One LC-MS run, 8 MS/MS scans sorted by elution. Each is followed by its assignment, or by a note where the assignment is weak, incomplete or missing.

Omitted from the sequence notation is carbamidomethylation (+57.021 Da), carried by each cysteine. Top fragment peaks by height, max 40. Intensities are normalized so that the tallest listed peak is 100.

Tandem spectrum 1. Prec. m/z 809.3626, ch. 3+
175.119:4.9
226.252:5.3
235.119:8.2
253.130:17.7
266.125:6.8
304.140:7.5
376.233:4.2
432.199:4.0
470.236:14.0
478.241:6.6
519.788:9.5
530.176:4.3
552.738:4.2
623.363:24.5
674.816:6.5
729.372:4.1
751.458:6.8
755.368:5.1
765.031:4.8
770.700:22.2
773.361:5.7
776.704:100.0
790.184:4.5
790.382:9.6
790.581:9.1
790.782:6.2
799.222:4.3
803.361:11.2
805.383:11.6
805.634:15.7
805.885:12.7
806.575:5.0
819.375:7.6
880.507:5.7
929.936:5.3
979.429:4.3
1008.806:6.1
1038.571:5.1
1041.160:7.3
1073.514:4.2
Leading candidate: RSPEPHDSS(ph)EADSAEKPTHIR
Estimated probability: 45%
Next best: RSPEPHDS(ph)SEADSAEKPTHIR, 45%
The peaks do not settle the modification site.
Neutral mass: 2425.066 Da
Peaks accounted for under the best match:
175.12,y1
235.12,int PH
376.23,y6^2+
470.24,b4
519.79,y9^2+
552.74,b10-H3PO4^2+
623.36,y5
751.46,y6
755.37,y14-H3PO4^2+
776.70,precursor-H3PO4^3+
803.36,precursor-H2O^3+
819.38,b7
880.51,y7
929.94,y17-H3PO4^2+
1038.57,y9

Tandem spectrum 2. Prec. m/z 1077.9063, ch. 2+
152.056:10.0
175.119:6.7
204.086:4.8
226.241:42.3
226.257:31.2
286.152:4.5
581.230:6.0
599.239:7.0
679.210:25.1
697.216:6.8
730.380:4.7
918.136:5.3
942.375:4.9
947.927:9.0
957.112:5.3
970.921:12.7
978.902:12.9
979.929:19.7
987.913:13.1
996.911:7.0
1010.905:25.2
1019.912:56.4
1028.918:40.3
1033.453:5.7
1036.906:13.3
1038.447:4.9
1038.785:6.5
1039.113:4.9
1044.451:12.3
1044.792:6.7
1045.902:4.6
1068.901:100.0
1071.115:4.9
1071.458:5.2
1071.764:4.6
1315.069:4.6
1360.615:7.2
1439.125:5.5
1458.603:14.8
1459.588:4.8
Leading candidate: ERS(ph)EDPM(ox)ETSS(ph)AEAGGGIR
Estimated probability: 30%
Next best: ERS(ph)EDPM(ox)ETS(ph)SAEAGGGIR, 20%; ERS(ph)EDPM(ox)ET(ph)SSAEAGGGIR, 10%
The peaks do not settle the modification site.
Neutral mass: 2153.798 Da
Peaks accounted for under the best match:
175.12,y1
286.15,b2
599.24,b5-H3PO4
679.21,b5-H2O
697.22,b5
730.38,y8
1028.92,precursor-H3PO4^2+
1045.90,precursor-CH4SO^2+
1068.90,precursor-H2O^2+
1360.62,y14-H3PO4
1458.60,y14

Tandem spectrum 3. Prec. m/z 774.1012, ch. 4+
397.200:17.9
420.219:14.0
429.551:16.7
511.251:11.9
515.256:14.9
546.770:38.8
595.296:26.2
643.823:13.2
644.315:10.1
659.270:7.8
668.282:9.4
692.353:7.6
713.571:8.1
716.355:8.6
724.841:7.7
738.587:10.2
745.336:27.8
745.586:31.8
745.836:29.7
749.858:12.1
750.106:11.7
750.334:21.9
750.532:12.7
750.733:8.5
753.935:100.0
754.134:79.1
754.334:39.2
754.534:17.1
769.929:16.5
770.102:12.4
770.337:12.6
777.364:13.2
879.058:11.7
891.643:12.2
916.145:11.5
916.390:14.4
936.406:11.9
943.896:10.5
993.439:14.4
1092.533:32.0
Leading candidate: SPSPLHHHQAPPPPPPQSS(ph)FHHEQDQP
Estimated probability: 35%
Next best: SPSPLHHHQAPPPPPPQS(ph)SFHHEQDQP, 25%
The peaks do not settle the modification site.
Neutral mass: 3092.376 Da
Peaks accounted for under the best match:
397.20,b11^3+
429.55,b12^3+
511.25,b9^2+
546.77,b10^2+
595.30,b11^2+
643.82,b12^2+
692.35,b13^2+
943.90,y16-H2O^2+
993.44,b26^3+
1092.53,b10

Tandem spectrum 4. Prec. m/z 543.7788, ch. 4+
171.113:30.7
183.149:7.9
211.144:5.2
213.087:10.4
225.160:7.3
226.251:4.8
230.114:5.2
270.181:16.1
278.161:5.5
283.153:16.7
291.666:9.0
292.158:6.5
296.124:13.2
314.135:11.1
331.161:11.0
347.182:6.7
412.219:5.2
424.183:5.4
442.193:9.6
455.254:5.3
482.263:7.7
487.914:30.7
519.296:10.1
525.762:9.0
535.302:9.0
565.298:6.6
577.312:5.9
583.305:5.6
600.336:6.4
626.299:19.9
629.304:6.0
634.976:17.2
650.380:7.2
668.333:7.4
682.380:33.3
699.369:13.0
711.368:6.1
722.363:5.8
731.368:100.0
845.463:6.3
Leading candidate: VAVPDTQPLSNPPRT(ph)PM(ox)KK
Estimated probability: 85%
Next best: -
Calculated monoisotopic mass: 2171.0810 Da
Error: +2.3 ppm
Neutral mass: 2171.086 Da
Peaks accounted for:
171.11,b2
183.15,int PL-CO
211.14,int PL
213.09,int PD
230.11,int TQ
270.18,b3
296.12,int PDT-H2O
314.14,int PDT
412.22,int PLSN
442.19,int PDTQ
482.26,b5
487.91,y12^3+
519.30,y4
525.76,y8^2+
565.30,b6-H2O
577.31,y10-H3PO4^2+
583.31,b6
626.30,y10^2+
634.98,y16^3+
682.38,y12-H3PO4^2+
699.37,y12-CH4SO^2+
711.37,b7
722.36,y12-H2O^2+
731.37,y12^2+

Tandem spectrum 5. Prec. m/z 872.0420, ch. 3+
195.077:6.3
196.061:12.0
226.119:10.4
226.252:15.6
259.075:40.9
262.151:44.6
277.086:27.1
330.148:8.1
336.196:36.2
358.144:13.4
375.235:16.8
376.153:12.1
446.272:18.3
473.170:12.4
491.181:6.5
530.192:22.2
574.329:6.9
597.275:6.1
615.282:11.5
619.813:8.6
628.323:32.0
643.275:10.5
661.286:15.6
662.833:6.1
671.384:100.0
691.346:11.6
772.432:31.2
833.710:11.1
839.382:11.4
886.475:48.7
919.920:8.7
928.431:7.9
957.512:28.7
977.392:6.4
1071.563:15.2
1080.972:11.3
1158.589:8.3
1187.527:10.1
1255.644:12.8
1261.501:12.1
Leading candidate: EM(ox)VDGIDNSGTGS(ph)PSNANTPQALSR
Estimated probability: 98%
Next best: -
Calculated monoisotopic mass: 2613.1014 Da
Error: +1.1 ppm
Neutral mass: 2613.104 Da
Peaks accounted for:
226.12,int PQ
259.08,b2-H2O
262.15,y2
277.09,b2
336.20,y6^2+
358.14,b3-H2O
375.24,y3
376.15,b3
446.27,y4
473.17,b4-H2O
491.18,b4
530.19,b5-H2O
574.33,y5
619.81,y12-NH3^2+
628.32,y12^2+
643.28,b6-H2O
661.29,b6
662.83,y13-H3PO4^2+
671.38,y6
691.35,y14-H3PO4^2+
772.43,y7
839.38,precursor-H3PO4^3+
886.48,y8
928.43,y19-H3PO4^2+
957.51,y9
977.39,b9
1071.56,y10
1158.59,y11
1255.64,y12
1261.50,b13-H3PO4

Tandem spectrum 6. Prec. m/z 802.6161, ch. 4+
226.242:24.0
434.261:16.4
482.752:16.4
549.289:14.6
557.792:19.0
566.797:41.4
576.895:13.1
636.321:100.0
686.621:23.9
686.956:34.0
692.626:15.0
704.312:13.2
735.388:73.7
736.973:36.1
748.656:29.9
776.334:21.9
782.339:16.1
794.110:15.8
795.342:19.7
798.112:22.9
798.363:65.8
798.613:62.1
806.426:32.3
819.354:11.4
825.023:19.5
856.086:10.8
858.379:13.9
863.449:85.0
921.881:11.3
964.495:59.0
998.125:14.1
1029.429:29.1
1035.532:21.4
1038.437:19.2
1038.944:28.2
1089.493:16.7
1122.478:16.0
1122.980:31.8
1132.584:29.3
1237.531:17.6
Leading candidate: TDGSTT(ph)PAYAHGQHHSIFSPATGAVSDSSLK
Estimated probability: 30%
Next best: TDGSTTPAYAHGQHHSIFS(ph)PATGAVSDSSLK, 15%; TDGS(ph)TTPAYAHGQHHSIFSPATGAVSDSSLK, 15%; TDGSTTPAYAHGQHHS(ph)IFSPATGAVSDSSLK, 10%
The peaks do not settle the modification site.
Neutral mass: 3206.435 Da
Peaks accounted for under the best match:
434.26,y4
482.75,y10^2+
549.29,y5
557.79,y12-H2O^2+
566.80,y12^2+
576.90,b16^3+
636.32,y6
692.63,b19^3+
735.39,y7
748.66,b21^3+
782.34,b22^3+
798.11,precursor-H2O^4+
798.36,precursor-NH3^4+
798.61,precursor-NH3^4+ M+1
806.43,y8
825.02,b24^3+
863.45,y9
964.50,y10
1029.43,b19-H2O^2+
1035.53,y11
1038.44,b19^2+
1038.94,b19^2+ M+1
1122.48,b21^2+
1122.98,b21^2+ M+1
1132.58,y12

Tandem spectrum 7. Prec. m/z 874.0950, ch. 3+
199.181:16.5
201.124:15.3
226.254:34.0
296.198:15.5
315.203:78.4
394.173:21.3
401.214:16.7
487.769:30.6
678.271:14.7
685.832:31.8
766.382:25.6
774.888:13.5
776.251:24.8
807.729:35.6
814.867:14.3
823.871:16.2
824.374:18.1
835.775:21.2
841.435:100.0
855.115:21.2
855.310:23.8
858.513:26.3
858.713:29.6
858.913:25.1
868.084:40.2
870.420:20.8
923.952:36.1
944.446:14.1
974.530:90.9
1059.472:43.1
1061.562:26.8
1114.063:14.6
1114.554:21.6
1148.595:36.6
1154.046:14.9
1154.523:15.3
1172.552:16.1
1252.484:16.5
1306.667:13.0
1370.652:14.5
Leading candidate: ILS(ph)PAHKPESSSGTSSPSQFSLPAK
Estimated probability: 85%
Next best: -
Calculated monoisotopic mass: 2619.2582 Da
Error: +1.9 ppm
Neutral mass: 2619.263 Da
Peaks accounted for:
199.18,a2
201.12,y2-NH3
296.20,b3-H3PO4
315.20,y3
394.17,b3
487.77,y9^2+
774.89,b16-H3PO4^2+
814.87,b16-H2O^2+
823.87,b16^2+
824.37,b16^2+ M+1
841.44,precursor-H3PO4^3+
868.08,precursor-H2O^3+
974.53,y9
1061.56,y10
1114.06,y22^2+
1148.60,y11
1306.67,y13

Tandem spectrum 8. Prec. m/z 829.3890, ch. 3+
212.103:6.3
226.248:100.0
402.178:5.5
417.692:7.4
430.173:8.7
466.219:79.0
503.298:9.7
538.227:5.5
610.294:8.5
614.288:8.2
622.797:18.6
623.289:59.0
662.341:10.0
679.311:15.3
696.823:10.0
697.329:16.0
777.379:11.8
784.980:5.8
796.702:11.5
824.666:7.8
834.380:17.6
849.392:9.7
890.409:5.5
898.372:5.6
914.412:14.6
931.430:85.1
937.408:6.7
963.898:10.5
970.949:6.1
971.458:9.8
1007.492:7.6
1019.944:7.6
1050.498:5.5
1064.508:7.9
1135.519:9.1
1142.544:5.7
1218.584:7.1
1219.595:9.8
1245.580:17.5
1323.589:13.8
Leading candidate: LTS(ph)PVSSGQLLGMGFPPGMESTGR
Estimated probability: 60%
Next best: LTSPVS(ph)SGQLLGMGFPPGMESTGR, 10%; LT(ph)SPVSSGQLLGMGFPPGMESTGR, 10%; LTSPVSS(ph)GQLLGMGFPPGMESTGR, 10%
The peaks do not settle the modification site.
Neutral mass: 2485.145 Da
Peaks accounted for under the best match:
417.69,y8^2+
466.22,y9^2+
834.38,y8
914.41,y9-NH3
931.43,y9
937.41,b9
1050.50,b10
1135.52,y11
1323.59,y13

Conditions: The sample analysed here came from Arabidopsis thaliana. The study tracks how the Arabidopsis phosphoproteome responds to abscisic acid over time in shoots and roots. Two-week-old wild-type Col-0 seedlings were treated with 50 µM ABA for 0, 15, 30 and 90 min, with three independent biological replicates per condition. Recorded for this sample: strain: Col-0; genotype: wild type; material: shoot; treatment: abscisic acid (ABA); dose: 50 µM; time: 90 min; extract: phosphopeptide enrichment (HAMMOC). For digestion, trypsin was used. MS2 spectra: HCD, acquired on Q Exactive.